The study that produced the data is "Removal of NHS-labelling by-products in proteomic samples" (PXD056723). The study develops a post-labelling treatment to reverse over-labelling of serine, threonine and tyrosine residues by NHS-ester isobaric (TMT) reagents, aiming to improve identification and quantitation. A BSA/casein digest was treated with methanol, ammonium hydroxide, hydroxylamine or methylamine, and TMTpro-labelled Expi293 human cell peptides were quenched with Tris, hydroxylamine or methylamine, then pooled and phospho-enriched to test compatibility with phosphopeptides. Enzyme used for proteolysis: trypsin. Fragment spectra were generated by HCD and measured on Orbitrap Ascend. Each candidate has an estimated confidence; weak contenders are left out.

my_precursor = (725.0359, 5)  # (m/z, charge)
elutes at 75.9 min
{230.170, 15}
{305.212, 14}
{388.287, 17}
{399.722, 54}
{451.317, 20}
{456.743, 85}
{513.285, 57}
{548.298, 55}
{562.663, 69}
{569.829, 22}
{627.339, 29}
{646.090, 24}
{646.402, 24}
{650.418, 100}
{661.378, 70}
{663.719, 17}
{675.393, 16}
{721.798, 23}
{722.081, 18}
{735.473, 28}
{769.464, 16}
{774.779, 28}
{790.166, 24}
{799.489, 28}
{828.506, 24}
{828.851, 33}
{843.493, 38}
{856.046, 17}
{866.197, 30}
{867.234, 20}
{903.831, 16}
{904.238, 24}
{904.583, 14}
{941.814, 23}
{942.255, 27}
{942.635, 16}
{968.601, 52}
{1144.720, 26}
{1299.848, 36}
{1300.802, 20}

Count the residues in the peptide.
A total of 24 residues.

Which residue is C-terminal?
Arginine (R)

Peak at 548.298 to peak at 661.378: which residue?
The distance between the peaks is 113.080, which fits the residue mass of leucine or isoleucine (L/I), 113.084.

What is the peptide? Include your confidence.
(tmtpro)-NELHNLLDK(tmtpro)PQLQGIPVLVLGNK(tmtpro)R (firm, 99%)

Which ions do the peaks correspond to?
| m/z | ion |
|---|---|
| 1299.85 | y9 |
| 650.42 | y9^2 |
| 735.47 | y11^2 +GI |
| 856.05 | y13^2 +LQ |
| 968.60 | y15^2 +PQ |
| 790.17 | y16^3 +K(tmtpro) |
| 828.51 | y17^3 +D |
| 866.20 | y18^3 +L |
| 548.30 | b2 +(tmtpro)-NE |
| 661.38 | b3 +L |
| 399.72 | b4^2 +H |
| 456.74 | b5^2 +N |
| 513.29 | b6^2 +L |
| 569.83 | b7^2 +L |
| 627.34 | b8^2 +D |
| 843.49 | b9^2 +K(tmtpro) |
| 562.66 | b9^3 |
| 675.39 | b12^3 +PQL |
| 774.78 | b15^3 +QGI |
| 305.21 | cleaved tag |